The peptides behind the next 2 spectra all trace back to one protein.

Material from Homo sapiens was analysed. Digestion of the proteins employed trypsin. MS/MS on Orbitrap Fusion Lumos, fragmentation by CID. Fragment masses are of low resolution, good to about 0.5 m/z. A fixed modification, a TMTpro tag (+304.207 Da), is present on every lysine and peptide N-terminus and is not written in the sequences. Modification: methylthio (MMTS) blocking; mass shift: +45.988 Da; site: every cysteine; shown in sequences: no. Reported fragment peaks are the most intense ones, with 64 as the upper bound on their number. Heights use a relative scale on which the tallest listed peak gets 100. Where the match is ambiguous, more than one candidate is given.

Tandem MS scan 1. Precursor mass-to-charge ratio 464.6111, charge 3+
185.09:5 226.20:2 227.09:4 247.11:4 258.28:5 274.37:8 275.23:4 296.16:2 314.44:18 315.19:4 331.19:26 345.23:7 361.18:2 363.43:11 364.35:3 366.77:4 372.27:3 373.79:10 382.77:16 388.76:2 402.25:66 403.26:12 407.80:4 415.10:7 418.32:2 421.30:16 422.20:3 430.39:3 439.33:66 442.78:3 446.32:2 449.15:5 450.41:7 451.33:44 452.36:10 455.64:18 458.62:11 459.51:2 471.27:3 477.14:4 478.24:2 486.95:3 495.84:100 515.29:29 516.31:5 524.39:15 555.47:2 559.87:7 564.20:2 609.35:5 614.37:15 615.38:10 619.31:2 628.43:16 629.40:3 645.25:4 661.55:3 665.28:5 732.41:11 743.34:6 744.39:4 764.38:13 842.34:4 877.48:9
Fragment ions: 258.28 -> y5²⁺, 345.23 -> y3, 373.79 -> b5-H2O²⁺, 382.77 -> b5²⁺, 402.25 -> y4, 403.26 -> y4 13C, 421.30 -> a2, 439.33 -> b6²⁺, 458.62 -> precursor-H2O³⁺, 495.84 -> b7²⁺, 515.29 -> y5, 516.31 -> y5 13C, 524.39 -> b8²⁺, 559.87 -> b9²⁺, 564.20 -> b3, 609.35 -> b10²⁺, 628.43 -> y6, 629.40 -> y6 13C, 665.28 -> b4, 764.38 -> b5, 877.48 -> b6
What it could be: {"SGDTVLIGAVR": 0.99}

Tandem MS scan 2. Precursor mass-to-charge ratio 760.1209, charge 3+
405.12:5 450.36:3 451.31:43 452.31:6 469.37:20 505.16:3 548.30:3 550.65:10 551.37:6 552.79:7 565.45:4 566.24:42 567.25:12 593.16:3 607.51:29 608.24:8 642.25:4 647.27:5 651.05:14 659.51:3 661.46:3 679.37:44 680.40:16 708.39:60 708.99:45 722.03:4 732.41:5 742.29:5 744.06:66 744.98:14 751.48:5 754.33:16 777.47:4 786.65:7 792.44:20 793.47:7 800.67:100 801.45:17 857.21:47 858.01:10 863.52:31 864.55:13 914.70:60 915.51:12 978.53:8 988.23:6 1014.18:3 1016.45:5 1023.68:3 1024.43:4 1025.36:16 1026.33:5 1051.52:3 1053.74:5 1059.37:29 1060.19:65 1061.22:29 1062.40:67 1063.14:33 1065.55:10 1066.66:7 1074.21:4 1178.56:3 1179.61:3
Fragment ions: 451.31 -> y1, 452.31 -> y1 13C, 469.37 -> b3²⁺, 548.30 -> y2-H2O, 550.65 -> b4²⁺, 566.24 -> y2, 567.25 -> y2 13C, 607.51 -> b5²⁺, 651.05 -> b6²⁺, 661.46 -> y3-H2O, 679.37 -> y3, 680.40 -> y3 13C, 708.39 -> b7²⁺, 744.06 -> b8²⁺, 754.33 -> precursor-H2O³⁺, 792.44 -> y4, 793.47 -> y4 13C, 800.67 -> b9²⁺, 857.21 -> b10²⁺, 863.52 -> y5, 864.55 -> y5 13C, 914.70 -> b11²⁺, 978.53 -> y6, 1065.55 -> y7, 1066.66 -> y7 13C, 1178.56 -> y8
What it could be: {"AKEYLSDALLDK": 0.99}

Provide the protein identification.
Kinase D-interacting substrate of 220 kDa (KIDINS220, Q9ULH0).